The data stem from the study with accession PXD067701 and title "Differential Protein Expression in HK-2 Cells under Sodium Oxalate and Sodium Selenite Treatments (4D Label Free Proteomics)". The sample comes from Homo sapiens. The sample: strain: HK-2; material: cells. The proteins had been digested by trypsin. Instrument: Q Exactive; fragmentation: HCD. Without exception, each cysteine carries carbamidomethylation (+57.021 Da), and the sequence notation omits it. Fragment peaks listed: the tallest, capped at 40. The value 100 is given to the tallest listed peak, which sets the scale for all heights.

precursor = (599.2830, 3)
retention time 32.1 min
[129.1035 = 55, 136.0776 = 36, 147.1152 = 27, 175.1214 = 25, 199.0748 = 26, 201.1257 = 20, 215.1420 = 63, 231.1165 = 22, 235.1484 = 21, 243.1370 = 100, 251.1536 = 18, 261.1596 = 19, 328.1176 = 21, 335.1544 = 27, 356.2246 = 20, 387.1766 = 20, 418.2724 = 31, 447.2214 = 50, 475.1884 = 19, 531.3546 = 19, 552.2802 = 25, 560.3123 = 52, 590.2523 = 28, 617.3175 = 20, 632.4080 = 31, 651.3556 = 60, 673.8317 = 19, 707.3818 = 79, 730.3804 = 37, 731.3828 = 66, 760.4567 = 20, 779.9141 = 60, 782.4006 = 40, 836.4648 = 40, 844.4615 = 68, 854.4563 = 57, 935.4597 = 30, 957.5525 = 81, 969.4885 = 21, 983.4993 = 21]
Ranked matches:
- EFQVITGGHYDVDCR (confidence 60%)
Assigned peaks:
  175.12 y1
  335.15 y2
  590.25 y10++
  969.49 b9
  673.83 b12++
  387.18 b3-H2O
  136.08 immonium Y